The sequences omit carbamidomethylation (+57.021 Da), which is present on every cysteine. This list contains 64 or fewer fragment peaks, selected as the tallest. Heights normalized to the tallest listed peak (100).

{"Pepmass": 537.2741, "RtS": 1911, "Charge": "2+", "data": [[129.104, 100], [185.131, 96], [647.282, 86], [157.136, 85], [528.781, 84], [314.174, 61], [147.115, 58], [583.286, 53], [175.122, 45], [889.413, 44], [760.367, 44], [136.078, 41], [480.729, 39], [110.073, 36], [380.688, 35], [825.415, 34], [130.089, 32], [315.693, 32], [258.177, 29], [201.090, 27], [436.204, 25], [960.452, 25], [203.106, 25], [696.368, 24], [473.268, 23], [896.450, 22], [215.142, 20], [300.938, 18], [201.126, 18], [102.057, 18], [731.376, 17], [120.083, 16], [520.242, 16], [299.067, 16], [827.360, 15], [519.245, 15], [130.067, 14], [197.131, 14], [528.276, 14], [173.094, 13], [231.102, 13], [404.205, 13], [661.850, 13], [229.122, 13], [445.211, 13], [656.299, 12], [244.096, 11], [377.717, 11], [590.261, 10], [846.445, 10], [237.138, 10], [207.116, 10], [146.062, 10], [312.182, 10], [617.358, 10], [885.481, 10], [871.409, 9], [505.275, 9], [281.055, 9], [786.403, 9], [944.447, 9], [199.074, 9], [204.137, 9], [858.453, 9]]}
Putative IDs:
#1 IAELGMM[Oxidation]HR (possible, 55%)
#2 IAELGM[Oxidation]MHR (possible, 40%)
Neutral mass: 1072.534 Da
Assignments (best match): b2 = 185.131, y5 = 647.282, a2 = 157.136, b3 = 314.174, y5-CH4SO = 583.286, y1 = 175.122, y7 = 889.413, y6 = 760.367, y8++ = 480.729, imm. H = 110.073, y6++ = 380.688, y7-CH4SO = 825.415, y7-H2O++ = 436.204, y8 = 960.452, y6-CH4SO = 696.368, y8-CH4SO = 896.450, imm. E = 102.057, y7++ = 445.211, y4 = 590.261, y2 = 312.182, y7-H2O = 871.409, p-CH4SO++ = 505.275

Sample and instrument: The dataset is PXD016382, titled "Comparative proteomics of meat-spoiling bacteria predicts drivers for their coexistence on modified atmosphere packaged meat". Sample details: material: bacterial cells; medium: meat simulation medium; time: exponential growth phase. Protease: trypsin. How were the spectra acquired? On Q Exactive HF-X, using HCD.